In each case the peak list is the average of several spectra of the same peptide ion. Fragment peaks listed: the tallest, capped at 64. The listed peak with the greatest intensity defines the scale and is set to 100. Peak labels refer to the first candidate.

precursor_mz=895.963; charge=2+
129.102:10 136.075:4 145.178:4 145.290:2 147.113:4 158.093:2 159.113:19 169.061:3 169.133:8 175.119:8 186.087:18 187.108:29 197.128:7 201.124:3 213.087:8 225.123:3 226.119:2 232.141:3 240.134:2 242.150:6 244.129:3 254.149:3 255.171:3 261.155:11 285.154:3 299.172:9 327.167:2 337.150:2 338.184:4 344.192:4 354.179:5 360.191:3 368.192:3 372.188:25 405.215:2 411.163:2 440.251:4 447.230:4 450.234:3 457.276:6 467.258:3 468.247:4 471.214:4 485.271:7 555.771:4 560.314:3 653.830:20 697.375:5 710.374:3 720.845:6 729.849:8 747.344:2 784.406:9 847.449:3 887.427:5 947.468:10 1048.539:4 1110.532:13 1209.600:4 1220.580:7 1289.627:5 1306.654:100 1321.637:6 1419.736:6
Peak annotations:
136.08  Imm-Y
158.09  y1-NH3
159.11  a2
169.13  int. PV-CO
175.12  y1
186.09  int. GQ
187.11  b2
197.13  int. PV
226.12  b3-H2O
232.14  y2
242.15  int. QI
244.13  b3
285.15  int. VGQ
299.17  int. GQI
338.18  int. SHL
344.19  a4
354.18  b4-H2O
360.19  int. PVY
372.19  b4
447.23  y4
457.28  a5
467.26  b5-H2O
468.25  b5-NH3
485.27  b5
555.77  y9++
560.31  y5
653.83  y11++
697.38  y6
710.37  y12++
747.34  int. PVYYSH
784.41  y7
947.47  y8
1110.53  y9
1209.60  y10
1289.63  y11-NH3
1306.65  y11
1419.74  y12
Likeliest peptide: SVGQIPVYYSHLNTGR, secure
PTMs: none; Backbone bonds with an ion: 13 of 15; Species: Escherichia coli; Order not fixed by the main ion series: S1-V2, N13-T14

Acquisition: The analysed material came from Escherichia coli. The fragments were produced by HCD.